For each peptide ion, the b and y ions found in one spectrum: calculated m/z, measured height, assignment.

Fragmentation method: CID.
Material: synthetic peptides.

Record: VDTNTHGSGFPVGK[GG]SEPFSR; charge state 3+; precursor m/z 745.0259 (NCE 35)
253.640 1 y4²⁺
262.151 3 y2
316.150 2 b3
409.219 3 y3
430.193 2 b4
482.746 18 y7²⁺
506.272 86 y4
508.725 6 b10²⁺
511.257 29 y8²⁺
531.241 4 b5
557.252 21 b11²⁺
560.791 4 y9²⁺
606.786 6 b12²⁺
609.317 100 y10²⁺
635.315 42 y5
668.300 24 b6
682.852 10 y11²⁺
722.347 91 y6
725.321 10 b7
754.878 4 y13²⁺
756.365 10 b14²⁺
783.389 16 y14²⁺
799.882 6 b15²⁺
812.353 8 b8
851.918 15 y15²⁺
864.403 19 b16²⁺
869.375 6 b9
902.442 9 y16²⁺
912.929 3 b17²⁺
959.464 7 y17²⁺
964.485 12 y7
986.463 7 b18²⁺
1009.988 13 y18²⁺
1016.443 88 b10
1021.506 59 y8
1029.979 3 b19²⁺
1067.501 7 y19²⁺
1113.496 4 b11
1120.575 10 y9
1212.564 38 b12
1217.627 9 y10
1269.586 7 b13

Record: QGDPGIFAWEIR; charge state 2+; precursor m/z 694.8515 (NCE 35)
288.203 8 y2
301.114 14 b3
417.246 15 y3
455.188 1 b5
544.798 27 y9²⁺
568.273 25 b6
602.311 5 y10²⁺
603.325 21 y4
674.362 22 y5
715.341 7 b7
786.378 7 b8
821.430 100 y6
934.515 2 y7
972.457 7 b9
991.536 2 y8
1088.589 66 y9
1101.500 5 b10
1203.616 2 y10
1214.584 3 b11

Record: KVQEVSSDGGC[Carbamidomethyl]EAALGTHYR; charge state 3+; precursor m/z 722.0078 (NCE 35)
228.171 2 b2
238.124 1 y3²⁺
288.648 3 y4²⁺
317.159 4 y5²⁺
338.182 11 y2
356.229 4 b3
373.701 8 y6²⁺
409.219 8 y7²⁺
437.219 4 b8²⁺
444.738 9 y8²⁺
465.730 3 b9²⁺
475.241 13 y3
485.272 7 b4
494.241 3 b10²⁺
509.259 4 y9²⁺
574.256 4 b11²⁺
576.289 22 y4
584.340 29 b5
589.275 10 y10²⁺
617.785 11 y11²⁺
633.310 100 y5
638.777 14 b12²⁺
646.296 43 y12²⁺
671.372 11 b6
674.296 23 b13²⁺
703.810 89 y13²⁺
709.814 46 b14²⁺
746.394 47 y6
747.326 30 y14²⁺
758.404 4 b7
766.357 8 b15²⁺
790.842 37 y15²⁺
794.867 4 b16²⁺
817.432 38 y7
840.376 16 y16²⁺
845.391 4 b17²⁺
873.431 17 b8
888.469 31 y8
904.897 14 y17²⁺
913.921 16 b18²⁺
930.453 5 b9
968.926 17 y18²⁺
987.474 9 b10
995.452 10 b19²⁺
1017.511 10 y9
1018.461 40 y19²⁺
1147.505 4 b11
1177.542 1 y10
1276.547 4 b12
1291.585 4 y12
1347.584 3 b13
1418.622 6 b14
1531.706 1 b15

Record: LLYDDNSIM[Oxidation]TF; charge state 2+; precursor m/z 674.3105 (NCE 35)
227.175 16 b2
267.134 63 y2
390.239 21 b3
414.169 79 y3
505.266 21 b4
527.253 26 y4
614.285 53 y5
620.293 32 b5
728.328 16 y6
734.336 47 b6
821.368 21 b7
843.355 26 y7
934.452 68 b8
958.382 26 y8
1081.487 100 b9
1182.535 42 b10

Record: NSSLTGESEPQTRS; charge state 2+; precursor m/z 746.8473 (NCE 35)
262.151 3 y2
363.199 7 y3
402.198 3 b4
402.696 7 y7²⁺
467.217 4 y8²⁺
491.257 56 y4
503.246 11 b5
560.267 4 b6
588.310 100 y5
602.794 8 y11²⁺
646.310 11 y12²⁺
689.310 31 b7
694.326 43 b13²⁺
717.353 37 y6
776.342 5 b8
804.385 36 y7
905.385 40 b9
933.427 7 y8
990.449 36 y9
1091.496 44 y10
1130.496 8 b11
1204.580 8 y11
1231.544 5 b12
1291.612 3 y12

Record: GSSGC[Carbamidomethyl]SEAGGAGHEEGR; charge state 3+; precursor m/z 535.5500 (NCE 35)
232.140 8 y2
342.657 5 y6²⁺
406.686 3 y8²⁺
435.197 18 y9²⁺
449.145 5 b5
470.715 28 y10²⁺
490.226 5 y4
578.753 55 y12²⁺
658.768 47 y13²⁺
684.306 3 y6
687.279 100 y14²⁺
715.766 3 b16²⁺
730.795 80 y15²⁺
736.257 15 b8

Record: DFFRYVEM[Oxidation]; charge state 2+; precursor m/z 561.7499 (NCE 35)
166.053 12 y1
263.103 19 b2
295.096 40 y2
365.171 3 b5²⁺
394.164 7 y3
410.171 5 b3
430.702 8 y6²⁺
479.227 4 b7²⁺
504.236 4 y7²⁺
566.272 2 b4
713.329 18 y5
729.336 10 b5
828.404 100 b6
860.397 48 y6
957.446 71 b7

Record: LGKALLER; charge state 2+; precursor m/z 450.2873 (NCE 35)
171.113 1 b2
175.119 10 y1
185.626 12 b4²⁺
299.208 13 b3
301.187 2 y5²⁺
304.162 9 y2
365.235 72 y6²⁺
370.245 27 b4
393.745 55 y7²⁺
417.246 25 y3
483.329 14 b5
530.330 57 y4
596.413 7 b6
601.367 100 y5
725.456 8 b7
729.462 6 y6
786.483 9 y7

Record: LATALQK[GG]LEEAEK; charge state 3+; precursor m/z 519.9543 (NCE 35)
185.128 5 b2
286.176 1 b3
347.193 2 y3
357.213 1 b4
359.685 2 y6²⁺
420.751 1 b7²⁺
470.297 2 b5
476.235 14 y4
477.293 2 b8²⁺
480.753 10 y7²⁺
544.783 4 y8²⁺
598.356 4 b6
601.325 7 y9²⁺
605.278 13 y5
606.335 4 b10²⁺
636.843 9 y10²⁺
687.367 100 y11²⁺
706.375 2 b12²⁺
718.362 8 y6
722.886 9 y12²⁺

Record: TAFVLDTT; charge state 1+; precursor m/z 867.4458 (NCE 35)
320.160 8 b3
419.229 11 b4
449.224 11 y4
532.313 39 b5
548.293 16 y5
647.340 70 b6
695.361 27 y6
748.388 100 b7
766.398 80 y7